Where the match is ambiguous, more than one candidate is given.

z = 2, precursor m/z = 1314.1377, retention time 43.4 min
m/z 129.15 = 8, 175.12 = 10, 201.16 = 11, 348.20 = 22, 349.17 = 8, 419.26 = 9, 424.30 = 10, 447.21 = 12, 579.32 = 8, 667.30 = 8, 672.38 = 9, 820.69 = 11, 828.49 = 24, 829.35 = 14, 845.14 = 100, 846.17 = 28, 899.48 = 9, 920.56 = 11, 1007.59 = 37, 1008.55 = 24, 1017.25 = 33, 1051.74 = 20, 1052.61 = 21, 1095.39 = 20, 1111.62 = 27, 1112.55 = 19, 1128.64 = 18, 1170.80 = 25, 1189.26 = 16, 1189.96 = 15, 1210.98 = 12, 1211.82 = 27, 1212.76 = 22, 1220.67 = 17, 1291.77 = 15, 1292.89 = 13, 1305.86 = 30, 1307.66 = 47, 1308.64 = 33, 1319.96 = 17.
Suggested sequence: STGSGPGKGVSVSSGTGLPDMTGSVYNK - 0.90
Modified residues: none; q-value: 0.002; Source protein: Ubiquitin-associated protein 2 (Ubap2, Q91VX2); Location: 1008-1035; Protein's organism: Mus musculus; Residues the ladder does not order: S1-K8, G9-V10, S11-L18, P19-D20, M21-T22, G23-V25, Y26-K28
Interpreted peaks: 424.30 is y3; 667.30 is y6; 899.48 is y8; 1111.62 is y10; 672.38 is b8; 828.49 is b10; 129.15 is y1-H2O; 829.35 is b10+i; 1112.55 is y10+i

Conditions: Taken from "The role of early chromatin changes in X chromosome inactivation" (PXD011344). The sample derives from Mus musculus. The sample: strain: TX1072 female embryonic stem cell line or derived clone; material: embryonic stem cell nuclear extract; extract: anti-FLAG immunoprecipitation, on-bead digest. Protein cleavage by trypsin. Mass spectrometer Orbitrap Fusion, fragmentation HCD. Fragment tolerance: 0.5 m/z.